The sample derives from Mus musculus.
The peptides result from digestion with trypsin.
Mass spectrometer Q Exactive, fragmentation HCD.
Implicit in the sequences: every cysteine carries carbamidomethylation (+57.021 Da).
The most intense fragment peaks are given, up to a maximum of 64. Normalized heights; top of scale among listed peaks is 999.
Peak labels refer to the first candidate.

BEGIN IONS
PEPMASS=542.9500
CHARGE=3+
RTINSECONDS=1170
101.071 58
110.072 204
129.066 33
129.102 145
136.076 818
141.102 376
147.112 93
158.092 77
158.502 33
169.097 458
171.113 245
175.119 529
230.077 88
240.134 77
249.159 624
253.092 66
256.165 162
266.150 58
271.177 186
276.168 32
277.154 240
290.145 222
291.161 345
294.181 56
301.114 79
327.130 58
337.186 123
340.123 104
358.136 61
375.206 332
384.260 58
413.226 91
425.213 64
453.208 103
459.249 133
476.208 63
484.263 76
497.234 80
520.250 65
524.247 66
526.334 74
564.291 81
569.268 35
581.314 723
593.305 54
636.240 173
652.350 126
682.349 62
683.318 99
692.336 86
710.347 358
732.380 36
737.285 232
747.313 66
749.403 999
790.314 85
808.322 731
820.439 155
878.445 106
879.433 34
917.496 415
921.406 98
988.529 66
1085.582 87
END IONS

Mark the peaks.
175.119 y1; 276.168 y2; 413.226 y3; 484.263 y4; 581.314 y5; 291.161 y5^2; 652.350 y6; 749.403 y7; 375.206 y7^2; 820.439 y8; 917.496 y9; 459.249 y9^2; 988.529 y10; 1085.582 y11; 171.113 b2; 710.347 b9; 878.445 b11; 158.092 y1-17; 564.291 y5-17; 732.380 y7-17; 453.208 b6-18; 524.247 b7-18; 692.336 b9-18; 682.349 a9; 101.071 GA-28 internal; 129.066 GA internal; 141.102 AP-28 internal; 169.097 AP internal; 230.077 GGD internal; 240.134 APA internal; 266.150 PAP internal; 301.114 AGGD internal; 337.186 APAP internal; 110.072 immonium H

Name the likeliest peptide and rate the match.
{"LGAGGDAPAPAPAPAHTR": "99%"}